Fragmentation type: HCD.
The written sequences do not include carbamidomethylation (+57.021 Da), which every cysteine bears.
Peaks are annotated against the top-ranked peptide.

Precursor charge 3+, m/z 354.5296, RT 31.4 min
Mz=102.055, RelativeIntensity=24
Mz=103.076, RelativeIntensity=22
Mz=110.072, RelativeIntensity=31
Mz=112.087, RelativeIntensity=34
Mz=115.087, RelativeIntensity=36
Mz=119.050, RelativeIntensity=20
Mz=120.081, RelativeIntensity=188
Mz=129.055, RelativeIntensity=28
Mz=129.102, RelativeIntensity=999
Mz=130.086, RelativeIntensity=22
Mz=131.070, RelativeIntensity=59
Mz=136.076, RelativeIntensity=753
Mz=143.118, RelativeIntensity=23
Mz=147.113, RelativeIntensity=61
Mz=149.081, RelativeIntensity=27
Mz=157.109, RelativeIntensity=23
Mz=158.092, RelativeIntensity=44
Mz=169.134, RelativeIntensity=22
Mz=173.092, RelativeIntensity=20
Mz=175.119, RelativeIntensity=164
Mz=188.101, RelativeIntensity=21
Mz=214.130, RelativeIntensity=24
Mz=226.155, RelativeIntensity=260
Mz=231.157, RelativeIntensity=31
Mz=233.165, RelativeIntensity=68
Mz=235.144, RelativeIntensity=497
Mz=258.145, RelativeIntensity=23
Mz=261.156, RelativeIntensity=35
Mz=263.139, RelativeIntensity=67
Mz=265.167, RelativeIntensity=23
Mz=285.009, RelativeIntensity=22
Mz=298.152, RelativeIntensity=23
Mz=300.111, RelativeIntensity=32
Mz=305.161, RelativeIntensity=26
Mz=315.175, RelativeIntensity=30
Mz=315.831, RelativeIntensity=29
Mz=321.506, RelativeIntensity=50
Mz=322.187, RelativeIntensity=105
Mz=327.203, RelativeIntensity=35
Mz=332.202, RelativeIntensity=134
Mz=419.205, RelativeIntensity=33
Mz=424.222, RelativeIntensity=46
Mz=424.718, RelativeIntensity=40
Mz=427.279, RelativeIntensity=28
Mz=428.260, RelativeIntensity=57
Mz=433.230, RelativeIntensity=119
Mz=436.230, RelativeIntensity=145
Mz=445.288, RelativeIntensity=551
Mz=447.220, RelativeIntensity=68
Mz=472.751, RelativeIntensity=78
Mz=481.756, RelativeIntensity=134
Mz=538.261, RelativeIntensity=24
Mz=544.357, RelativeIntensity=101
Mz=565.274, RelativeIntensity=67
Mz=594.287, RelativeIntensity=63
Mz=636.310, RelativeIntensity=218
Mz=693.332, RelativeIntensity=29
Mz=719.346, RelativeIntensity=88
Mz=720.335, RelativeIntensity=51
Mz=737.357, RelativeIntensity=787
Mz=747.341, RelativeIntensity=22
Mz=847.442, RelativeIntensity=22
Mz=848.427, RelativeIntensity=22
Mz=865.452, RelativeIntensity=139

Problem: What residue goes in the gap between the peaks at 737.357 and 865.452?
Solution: It works out to 128.095, which fits lysine (K) (residue mass 128.095).

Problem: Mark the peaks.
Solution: 102.06 (E immonium) | 112.09 (R-NH3 immonium) | 120.08 (F immonium) | 157.11 (y1-H2O) | 158.09 (y1-NH3) | 169.13 (a2) | 175.12 (y1) | 305.16 (y2-NH3) | 321.51 (y8(3+)) | 322.19 (y2) | 327.20 (internal PKT) | 419.21 (y3-NH3) | 424.22 (y7-H2O(2+)) | 424.72 (y7-NH3(2+)) | 433.23 (y7(2+)) | 436.23 (y3) | 472.75 (y8-H2O(2+)) | 481.76 (y8(2+)) | 565.27 (y4) | 636.31 (y5) | 719.35 (y6-H2O) | 720.34 (y6-NH3) | 737.36 (y6) | 847.44 (y7-H2O) | 848.43 (y7-NH3) | 865.45 (y7)

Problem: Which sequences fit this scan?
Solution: VPKTAENFR (confidence 99%)